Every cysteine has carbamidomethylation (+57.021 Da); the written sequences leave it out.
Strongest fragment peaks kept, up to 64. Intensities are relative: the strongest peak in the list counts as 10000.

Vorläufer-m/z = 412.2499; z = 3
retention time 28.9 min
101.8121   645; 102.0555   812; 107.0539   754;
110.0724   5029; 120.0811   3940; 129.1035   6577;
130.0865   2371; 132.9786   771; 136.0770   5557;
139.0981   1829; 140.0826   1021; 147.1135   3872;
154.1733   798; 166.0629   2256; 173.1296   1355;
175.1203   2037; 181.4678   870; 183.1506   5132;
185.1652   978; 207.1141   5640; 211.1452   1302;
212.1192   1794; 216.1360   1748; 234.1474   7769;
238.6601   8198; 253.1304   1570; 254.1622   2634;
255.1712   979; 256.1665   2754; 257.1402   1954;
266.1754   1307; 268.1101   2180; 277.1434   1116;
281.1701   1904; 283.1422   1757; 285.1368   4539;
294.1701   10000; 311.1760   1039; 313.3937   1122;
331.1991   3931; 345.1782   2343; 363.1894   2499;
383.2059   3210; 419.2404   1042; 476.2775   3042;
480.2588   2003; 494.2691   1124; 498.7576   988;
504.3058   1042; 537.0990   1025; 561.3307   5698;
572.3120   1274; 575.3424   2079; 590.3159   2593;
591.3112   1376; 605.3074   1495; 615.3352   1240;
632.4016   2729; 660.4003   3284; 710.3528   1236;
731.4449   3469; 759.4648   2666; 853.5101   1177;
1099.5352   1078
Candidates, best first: {"RHPLGVVIESK": 0.99}
Modifications: none; Precursor error: +6.9 ppm; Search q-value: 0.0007; Observed mass: 1233.728 Da; Order not fixed by the main ion series: R1-H2, P3-L4
Fragment ions:
m/z 294.1701: b2
m/z 234.1474: y2
m/z 129.1035: y1-H2O
m/z 561.3307: b5
m/z 110.0724: imm. H
m/z 147.1135: y1
m/z 731.4449: y7
m/z 660.4003: b6
m/z 476.2775: y4
m/z 256.1665: internal-GVV
m/z 632.4016: a6
m/z 759.4648: b7
m/z 363.1894: y3
m/z 130.0865: y1-NH3
m/z 345.1782: y3-H2O
m/z 575.3424: y5
m/z 281.1701: b5^2+
m/z 216.1360: y2-H2O
m/z 266.1754: a2
m/z 277.1434: b2-NH3
m/z 504.3058: b4
m/z 102.0555: imm. E

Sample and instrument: The peptides come from proteins digested with trypsin. Peptides were fragmented with HCD and the spectra were recorded on Orbitrap Fusion Lumos.